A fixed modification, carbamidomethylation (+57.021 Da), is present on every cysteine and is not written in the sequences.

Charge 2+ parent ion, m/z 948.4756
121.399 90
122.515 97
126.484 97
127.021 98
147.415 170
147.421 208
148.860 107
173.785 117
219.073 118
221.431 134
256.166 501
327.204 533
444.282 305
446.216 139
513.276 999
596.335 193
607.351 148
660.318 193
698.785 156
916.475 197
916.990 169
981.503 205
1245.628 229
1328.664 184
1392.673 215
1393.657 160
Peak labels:
m/z 513.28: y5
m/z 660.32: y6 +M(ox)
m/z 981.50: y9 +AIH
m/z 256.17: b3 +LAA
m/z 327.20: b4 +A
m/z 1392.67: y14-CH4SO
Rank 1: LAAAIM(ox)GGVDAIHM(ox)PPGSR
Confidence: 90%
Modified residues: oxidation on M6 and oxidation on M14; Molecular formula: C80H134N24O25S2; Mass error: -1.4 ppm; Explained intensity: 46%; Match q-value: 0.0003; Order not fixed by the main ion series: L1-A3, I5-D10, A11-H13, P15-R19

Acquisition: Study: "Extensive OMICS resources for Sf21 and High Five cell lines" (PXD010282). The study covers Spodoptera frugiperda and Trichoplusia ni. Experimental condition: strain: High Five; material: cells; extract: tryptic peptides, high pH reversed-phase prefractionated; method: MaxQuant Andromeda peak list, HCD FTMS. Cleaved with trypsin. Fragments with a clear isotope pattern were recalculated as singly charged ions.